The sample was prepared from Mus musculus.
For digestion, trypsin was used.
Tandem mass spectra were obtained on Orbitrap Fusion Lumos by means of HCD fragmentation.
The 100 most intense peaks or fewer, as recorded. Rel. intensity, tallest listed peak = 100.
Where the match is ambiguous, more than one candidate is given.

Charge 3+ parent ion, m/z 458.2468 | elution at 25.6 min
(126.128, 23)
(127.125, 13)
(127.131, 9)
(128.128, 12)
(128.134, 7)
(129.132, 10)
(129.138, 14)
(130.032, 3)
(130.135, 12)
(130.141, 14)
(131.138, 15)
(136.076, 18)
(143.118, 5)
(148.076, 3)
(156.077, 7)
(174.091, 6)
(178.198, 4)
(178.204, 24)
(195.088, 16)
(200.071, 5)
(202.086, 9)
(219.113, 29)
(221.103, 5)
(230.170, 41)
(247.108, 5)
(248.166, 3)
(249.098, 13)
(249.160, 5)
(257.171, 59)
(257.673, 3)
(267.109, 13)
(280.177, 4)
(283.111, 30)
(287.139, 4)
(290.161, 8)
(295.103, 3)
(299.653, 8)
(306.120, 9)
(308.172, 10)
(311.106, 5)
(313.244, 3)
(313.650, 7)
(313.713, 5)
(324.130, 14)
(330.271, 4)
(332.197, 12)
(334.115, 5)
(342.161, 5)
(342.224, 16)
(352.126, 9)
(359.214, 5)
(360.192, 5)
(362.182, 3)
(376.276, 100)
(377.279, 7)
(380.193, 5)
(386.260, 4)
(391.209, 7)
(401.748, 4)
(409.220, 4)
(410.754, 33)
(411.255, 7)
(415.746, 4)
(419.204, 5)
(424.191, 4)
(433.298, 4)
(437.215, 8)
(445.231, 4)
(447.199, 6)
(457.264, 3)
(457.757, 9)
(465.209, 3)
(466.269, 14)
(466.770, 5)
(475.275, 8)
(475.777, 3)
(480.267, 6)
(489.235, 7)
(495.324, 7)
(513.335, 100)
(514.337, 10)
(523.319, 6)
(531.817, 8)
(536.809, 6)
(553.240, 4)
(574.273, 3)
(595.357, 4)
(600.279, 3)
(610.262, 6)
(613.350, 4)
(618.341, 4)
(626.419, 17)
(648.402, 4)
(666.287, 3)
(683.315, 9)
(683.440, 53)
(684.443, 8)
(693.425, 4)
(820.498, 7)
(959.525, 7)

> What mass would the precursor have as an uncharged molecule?
Subtract 1.00728 from the m/z and multiply the result by 3: 1371.719 Da.

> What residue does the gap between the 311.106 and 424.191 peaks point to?
gap=113.085; residue=leucine or isoleucine (L/I); residue mass=113.084

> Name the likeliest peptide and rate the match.
M[Oxidation]YIEHGIHK[TMT6plex] (high, 99%)

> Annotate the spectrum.
376.28 y(1), 513.34 y(2), 257.17 y(2)^2+, 626.42 y(3), 313.71 y(3)^2+, 683.44 y(4), 342.22 y(4)^2+, 820.50 y(5), 410.75 y(5)^2+, 475.28 y(6)^2+, 531.82 y(7)^2+, 613.35 y(8)^2+, 311.11 b(2), 424.19 b(3), 495.32 y(2)-18, 466.27 y(6)-18^2+, 247.11 b(2)-64, 360.19 b(3)-64, 489.24 b(4)-64, 683.32 b(6)-64, 283.11 a(2), 195.09 internal HG, 249.10 internal EH-18, 267.11 internal EH, 306.12 internal EHG-18, 308.17 internal HGI, 324.13 internal EHG, 362.18 internal IEH-18, 380.19 internal IEH, 437.22 internal IEHG, 445.23 internal HGIH, 136.08 Imm-Y, 230.17 intact tag, 126.13 reporter, 127.13 reporter, 127.13 reporter, 128.13 reporter, 128.13 reporter, 129.13 reporter, 129.14 reporter, 130.14 reporter, 130.14 reporter, 131.14 reporter, 257.67 y(2)^2+ isotope, 377.28 y(1) isotope, 411.26 y(5)^2+ isotope, 466.77 y(6)-18^2+ isotope, 475.78 y(6)^2+ isotope, 514.34 y(2) isotope, 684.44 y(4) isotope

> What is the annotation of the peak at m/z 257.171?
m/z 257.171 is identified as y(2)^2+, representing the last 2 residues (HK), charge 2+.